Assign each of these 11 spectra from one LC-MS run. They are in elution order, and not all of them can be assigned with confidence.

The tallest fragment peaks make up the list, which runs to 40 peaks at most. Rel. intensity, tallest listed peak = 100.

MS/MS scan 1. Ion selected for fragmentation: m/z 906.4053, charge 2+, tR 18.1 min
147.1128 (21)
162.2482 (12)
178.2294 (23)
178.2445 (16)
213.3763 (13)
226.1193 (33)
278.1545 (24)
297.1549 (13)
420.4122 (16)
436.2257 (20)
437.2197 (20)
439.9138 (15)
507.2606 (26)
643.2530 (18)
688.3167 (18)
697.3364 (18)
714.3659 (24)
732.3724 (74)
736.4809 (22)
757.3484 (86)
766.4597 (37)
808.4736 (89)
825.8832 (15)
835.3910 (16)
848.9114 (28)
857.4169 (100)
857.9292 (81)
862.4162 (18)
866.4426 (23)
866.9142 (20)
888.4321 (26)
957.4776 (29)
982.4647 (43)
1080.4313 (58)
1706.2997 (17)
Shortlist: {"LSSERDS(ph)PGAPQAGTMK": "moderate"}
What each peak is: y1 = 147.11, internal PQ = 226.12, y2 = 278.15, internal APQ = 297.15, y4 = 436.23, y5 = 507.26, b6 = 688.32, y7-H2O = 714.37, y7 = 732.37, b7-H3PO4 = 757.35, precursor-H3PO4²⁺ = 857.42, y10 = 957.48, b10-H3PO4 = 982.46, b10 = 1080.43

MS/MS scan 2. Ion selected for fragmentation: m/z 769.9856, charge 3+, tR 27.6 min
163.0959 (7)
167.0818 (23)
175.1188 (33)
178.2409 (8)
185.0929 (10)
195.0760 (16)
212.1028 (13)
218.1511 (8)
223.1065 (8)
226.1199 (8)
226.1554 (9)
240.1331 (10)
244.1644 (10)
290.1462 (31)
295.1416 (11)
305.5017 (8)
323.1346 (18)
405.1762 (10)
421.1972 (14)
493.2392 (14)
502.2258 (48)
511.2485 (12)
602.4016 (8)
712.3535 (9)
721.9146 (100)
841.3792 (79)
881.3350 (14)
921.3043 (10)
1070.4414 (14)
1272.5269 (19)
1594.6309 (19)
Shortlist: {"GSTTSIPS(ph)PQSDGGDPNQPDDR": "moderate"}
What each peak is: y1 = 175.12, internal PN = 212.10, internal PQ = 226.12, y2 = 290.15, y3 = 405.18, y7²⁺ = 421.20, y4 = 502.23, y7 = 841.38, y16²⁺ = 881.34, y10 = 1070.44, y12 = 1272.53

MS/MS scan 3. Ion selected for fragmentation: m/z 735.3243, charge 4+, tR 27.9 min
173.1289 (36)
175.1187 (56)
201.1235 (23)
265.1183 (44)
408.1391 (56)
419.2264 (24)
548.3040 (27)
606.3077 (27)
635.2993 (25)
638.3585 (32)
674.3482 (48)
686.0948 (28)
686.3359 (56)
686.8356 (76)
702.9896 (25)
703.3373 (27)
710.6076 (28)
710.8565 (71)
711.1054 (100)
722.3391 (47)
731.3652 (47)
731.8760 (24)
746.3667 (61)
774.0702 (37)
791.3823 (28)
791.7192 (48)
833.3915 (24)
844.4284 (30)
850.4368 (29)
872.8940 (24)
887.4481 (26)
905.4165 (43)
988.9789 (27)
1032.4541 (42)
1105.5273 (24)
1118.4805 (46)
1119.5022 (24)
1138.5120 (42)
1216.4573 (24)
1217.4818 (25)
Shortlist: {"LSTS(ph)PATRDEAAS(ph)PGAKDTSLSSEGNTK": "very low", "LST(ph)S(ph)PATRDEAASPGAKDTSLSSEGNTK": "very low"}
What each peak is (top candidate): a2 = 173.13, b2 = 201.12, y4 = 419.23, y6 = 635.30, y7 = 722.34, y15²⁺ = 746.37, y9-NH3 = 905.42, y11 = 1138.51

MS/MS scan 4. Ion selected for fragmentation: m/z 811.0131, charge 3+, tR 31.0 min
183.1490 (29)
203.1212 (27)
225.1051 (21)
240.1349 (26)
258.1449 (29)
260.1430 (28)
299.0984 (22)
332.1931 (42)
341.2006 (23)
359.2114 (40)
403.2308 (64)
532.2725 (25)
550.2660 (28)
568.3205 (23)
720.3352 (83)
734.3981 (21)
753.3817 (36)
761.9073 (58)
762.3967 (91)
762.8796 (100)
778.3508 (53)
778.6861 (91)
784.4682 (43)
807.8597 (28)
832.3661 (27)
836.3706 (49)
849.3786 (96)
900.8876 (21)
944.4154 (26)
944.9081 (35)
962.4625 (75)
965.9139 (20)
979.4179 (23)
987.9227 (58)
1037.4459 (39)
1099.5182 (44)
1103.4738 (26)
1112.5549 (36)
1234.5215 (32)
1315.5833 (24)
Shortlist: {"KMVSSEGS(ph)TESEHLEGMEAGQK": "low", "KMVSSEGST(ph)ESEHLEGMEAGQK": "very low", "KMVSSEGSTES(ph)EHLEGMEAGQK": "very low"}
What each peak is (top candidate): y2-NH3 = 258.14, b2 = 260.14, y3 = 332.19, b3-H2O = 341.20, b3 = 359.21, y4 = 403.23, y5 = 532.27, y10²⁺ = 550.27, y7 = 720.34, precursor-H3PO4³⁺ = 778.35, precursor-H3PO4³⁺ isotope = 778.69, y15-H3PO4²⁺ = 807.86, y16-H3PO4²⁺ = 836.37, y8 = 849.38, y17-H3PO4²⁺ = 900.89, y9 = 962.46, b18-H3PO4²⁺ = 965.91, y19-H3PO4²⁺ = 987.92, y10 = 1099.52, b12-H3PO4 = 1234.52

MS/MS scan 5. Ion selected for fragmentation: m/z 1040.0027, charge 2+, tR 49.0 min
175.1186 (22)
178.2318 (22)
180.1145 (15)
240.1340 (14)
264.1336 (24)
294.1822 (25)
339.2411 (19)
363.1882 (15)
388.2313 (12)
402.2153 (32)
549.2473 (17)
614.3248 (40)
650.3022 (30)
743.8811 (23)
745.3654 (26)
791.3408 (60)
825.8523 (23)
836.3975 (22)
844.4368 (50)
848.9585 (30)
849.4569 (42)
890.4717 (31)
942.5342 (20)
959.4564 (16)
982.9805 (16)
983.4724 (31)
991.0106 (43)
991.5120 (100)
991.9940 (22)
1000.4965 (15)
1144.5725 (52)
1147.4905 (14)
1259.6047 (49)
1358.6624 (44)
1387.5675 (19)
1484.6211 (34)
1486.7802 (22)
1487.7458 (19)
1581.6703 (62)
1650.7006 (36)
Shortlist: {"SNT(ph)PIKVDGKDVMPEVNR": "high", "S(ph)NTPIKVDGKDVMPEVNR": "very low"}
What each peak is (top candidate): y1 = 175.12, internal PIK = 339.24, y3 = 388.23, y5 = 614.32, y13²⁺ = 743.88, y6 = 745.37, y7 = 844.44, y15²⁺ = 848.96, y15²⁺ isotope = 849.46, y16-H3PO4²⁺ = 890.47, y8 = 959.46, precursor-H3PO4²⁺ = 991.01, precursor-H3PO4²⁺ isotope = 991.51, y10 = 1144.57, y11 = 1259.60, y12 = 1358.66, y13 = 1486.78

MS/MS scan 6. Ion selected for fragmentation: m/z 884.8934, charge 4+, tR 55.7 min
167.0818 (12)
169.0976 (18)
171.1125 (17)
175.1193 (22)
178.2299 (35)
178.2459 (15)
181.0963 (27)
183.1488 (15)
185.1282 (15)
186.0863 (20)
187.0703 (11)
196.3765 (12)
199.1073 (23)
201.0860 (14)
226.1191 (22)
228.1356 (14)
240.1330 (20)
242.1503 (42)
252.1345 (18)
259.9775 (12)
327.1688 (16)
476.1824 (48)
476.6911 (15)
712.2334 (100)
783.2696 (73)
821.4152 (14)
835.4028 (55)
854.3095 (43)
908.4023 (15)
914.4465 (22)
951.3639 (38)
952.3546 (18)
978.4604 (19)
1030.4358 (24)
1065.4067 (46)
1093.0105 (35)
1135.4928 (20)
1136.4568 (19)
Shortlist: {"LQLGTSQEGQGQTGSHGELLT(ph)PTAGGPAAGC(cam)C(cam)C(cam)R": "very low", "LQLGTS(ph)QEGQGQTGSHGELLTPTAGGPAAGC(cam)C(cam)C(cam)R": "very low", "LQLGTSQEGQGQTGS(ph)HGELLTPTAGGPAAGC(cam)C(cam)C(cam)R": "very low", "LQLGTSQEGQGQT(ph)GSHGELLTPTAGGPAAGC(cam)C(cam)C(cam)R": "very low"}
What each peak is (top candidate): internal PA = 169.10, internal LG = 171.11, y1 = 175.12, internal PT-H2O = 181.10, internal GQ = 186.09, internal EG = 187.07, internal PT = 199.11, internal GPA = 226.12, internal PAA = 240.13, b2 = 242.15, internal PTAG = 327.17, y8²⁺ = 476.18, y5 = 712.23, y6 = 783.27, y7 = 854.31, y8 = 951.36, y10 = 1065.41, b21-H2O²⁺ = 1093.01

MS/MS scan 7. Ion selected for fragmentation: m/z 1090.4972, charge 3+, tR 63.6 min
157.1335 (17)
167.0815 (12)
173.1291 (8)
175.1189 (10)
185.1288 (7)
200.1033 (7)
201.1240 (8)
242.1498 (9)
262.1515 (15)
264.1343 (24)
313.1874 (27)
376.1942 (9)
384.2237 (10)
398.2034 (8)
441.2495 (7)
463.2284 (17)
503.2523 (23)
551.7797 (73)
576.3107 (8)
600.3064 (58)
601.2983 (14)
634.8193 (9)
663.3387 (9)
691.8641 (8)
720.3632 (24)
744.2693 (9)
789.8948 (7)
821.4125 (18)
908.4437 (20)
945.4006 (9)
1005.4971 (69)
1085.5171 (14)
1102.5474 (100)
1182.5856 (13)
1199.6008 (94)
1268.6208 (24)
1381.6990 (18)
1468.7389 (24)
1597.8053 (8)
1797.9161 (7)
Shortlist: {"AIQAGC(cam)SQEEDSVSLQSLS(ph)PPPSTGSLSNSR": "very high"}
What each peak is: a2 = 157.13, internal SL-CO = 173.13, y1 = 175.12, b2 = 185.13, internal QA = 200.10, internal SL = 201.12, internal IQ = 242.15, y2 = 262.15, b3 = 313.19, y3 = 376.19, b4 = 384.22, b5 = 441.25, y4 = 463.23, y10²⁺ = 503.25, y11²⁺ = 551.78, y5 = 576.31, y12²⁺ = 600.31, y13-H3PO4²⁺ = 634.82, y6 = 663.34, y7 = 720.36, y8 = 821.41, y9 = 908.44, b9 = 945.40, y10 = 1005.50, y11-NH3 = 1085.52, y11 = 1102.55, y12-NH3 = 1182.59, y12 = 1199.60, y13-H3PO4 = 1268.62, y14-H3PO4 = 1381.70, y15-H3PO4 = 1468.74

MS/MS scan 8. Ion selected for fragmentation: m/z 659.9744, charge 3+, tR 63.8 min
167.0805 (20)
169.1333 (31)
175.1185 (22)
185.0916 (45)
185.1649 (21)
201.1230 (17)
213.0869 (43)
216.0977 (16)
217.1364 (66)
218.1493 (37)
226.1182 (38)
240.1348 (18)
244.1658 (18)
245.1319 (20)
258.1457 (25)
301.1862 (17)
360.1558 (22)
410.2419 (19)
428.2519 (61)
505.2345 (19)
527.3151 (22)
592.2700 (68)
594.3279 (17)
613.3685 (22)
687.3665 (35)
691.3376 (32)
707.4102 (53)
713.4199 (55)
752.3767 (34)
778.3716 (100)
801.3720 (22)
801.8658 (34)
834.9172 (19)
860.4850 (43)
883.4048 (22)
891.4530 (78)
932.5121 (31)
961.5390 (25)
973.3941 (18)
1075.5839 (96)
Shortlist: {"DPFQESGLHLS(ph)PTAAEAK": "low"}
What each peak is: a2 = 185.09, y2-NH3 = 201.12, b2 = 213.09, y2 = 218.15, b3 = 360.16, y7 = 687.37, y15-NH3²⁺ = 801.37, y16²⁺ = 883.40
Probably mixed in: IMNTFSVVPSPK, 2+, precursor 660.36. Ions: y2 = 244.17, b2 = 245.13, y4 = 428.25, y5 = 527.32, y7 = 713.42, y8 = 860.49, y9 = 961.54, y10 = 1075.58

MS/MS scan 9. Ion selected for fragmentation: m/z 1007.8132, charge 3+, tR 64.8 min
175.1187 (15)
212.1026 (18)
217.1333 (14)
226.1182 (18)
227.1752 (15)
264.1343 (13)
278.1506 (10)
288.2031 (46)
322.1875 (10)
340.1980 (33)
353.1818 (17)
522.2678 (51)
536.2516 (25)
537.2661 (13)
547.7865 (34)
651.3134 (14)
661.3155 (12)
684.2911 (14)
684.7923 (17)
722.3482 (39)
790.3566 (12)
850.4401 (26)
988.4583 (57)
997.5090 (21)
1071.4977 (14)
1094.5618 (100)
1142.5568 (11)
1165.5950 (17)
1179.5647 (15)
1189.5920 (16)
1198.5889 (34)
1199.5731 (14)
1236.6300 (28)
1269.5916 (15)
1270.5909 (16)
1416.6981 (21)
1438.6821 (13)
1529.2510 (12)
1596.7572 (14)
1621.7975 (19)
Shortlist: {"LLTPNPGYGTQVGTSPAPTT(ph)PTEEEDLR": "high"}
What each peak is: y1 = 175.12, b2 = 227.18, y2 = 288.20, internal SPAP = 353.18, y9-H3PO4²⁺ = 536.25, y5 = 661.32, y11²⁺ = 684.29, y11²⁺ isotope = 684.79, y6 = 790.36, y8 = 988.46, y9-H3PO4 = 1071.50, y11-H3PO4 = 1269.59, y11-H3PO4 isotope = 1270.59

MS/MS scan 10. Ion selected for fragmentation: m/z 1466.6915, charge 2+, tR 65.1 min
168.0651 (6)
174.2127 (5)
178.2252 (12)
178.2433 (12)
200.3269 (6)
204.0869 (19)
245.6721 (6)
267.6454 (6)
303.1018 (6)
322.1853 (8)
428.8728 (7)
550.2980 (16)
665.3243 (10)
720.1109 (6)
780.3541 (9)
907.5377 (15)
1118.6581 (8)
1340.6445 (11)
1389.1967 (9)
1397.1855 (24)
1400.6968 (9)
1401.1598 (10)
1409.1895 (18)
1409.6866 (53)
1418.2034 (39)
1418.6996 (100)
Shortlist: {"VARPQILEPRPQS(ph)PDLC(cam)DDDVEFR": "low"}
What each peak is: y2 = 322.19, y4 = 550.30, y5 = 665.32, y6 = 780.35, b8 = 907.54

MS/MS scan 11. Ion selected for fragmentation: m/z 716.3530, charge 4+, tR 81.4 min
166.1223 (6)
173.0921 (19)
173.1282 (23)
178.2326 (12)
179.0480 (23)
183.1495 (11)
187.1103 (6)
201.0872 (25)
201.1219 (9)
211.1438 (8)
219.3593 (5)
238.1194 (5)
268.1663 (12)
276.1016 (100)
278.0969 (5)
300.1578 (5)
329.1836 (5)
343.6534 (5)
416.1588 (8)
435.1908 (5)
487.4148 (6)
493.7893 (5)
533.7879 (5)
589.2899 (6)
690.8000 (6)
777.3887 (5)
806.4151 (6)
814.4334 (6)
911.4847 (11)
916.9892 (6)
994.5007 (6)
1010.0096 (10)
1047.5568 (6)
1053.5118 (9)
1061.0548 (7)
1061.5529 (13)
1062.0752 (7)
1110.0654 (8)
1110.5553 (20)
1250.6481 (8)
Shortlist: {"AEVSSSIYFHKPRES(ph)PPLLPLGTPC(cam)": "low", "AEVSSSIY(ph)FHKPRESPPLLPLGTPC(cam)": "very low", "AEVSSS(ph)IYFHKPRESPPLLPLGTPC(cam)": "very low", "AEVSS(ph)SIYFHKPRESPPLLPLGTPC(cam)": "very low"}
What each peak is (top candidate): a2 = 173.09, internal SI-CO = 173.13, y1 = 179.05, internal PL-CO = 183.15, internal VS = 187.11, b2 = 201.09, internal SI = 201.12, internal PL = 211.14, internal PLG = 268.17, y2 = 276.10, b3 = 300.16, y4-H2O = 416.16, b18²⁺ = 1053.51, b19-H3PO4²⁺ = 1061.05, b19-H3PO4²⁺ isotope = 1061.55, b19²⁺ = 1110.07

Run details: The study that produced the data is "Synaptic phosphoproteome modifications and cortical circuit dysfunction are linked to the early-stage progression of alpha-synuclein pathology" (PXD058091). Organism(s): Mus musculus. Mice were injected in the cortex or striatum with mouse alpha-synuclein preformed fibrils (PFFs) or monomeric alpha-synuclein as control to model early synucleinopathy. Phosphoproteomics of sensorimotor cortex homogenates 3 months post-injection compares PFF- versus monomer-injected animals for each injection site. Cleavage enzyme: trypsin. How were the spectra acquired? On Orbitrap Fusion Lumos, using HCD.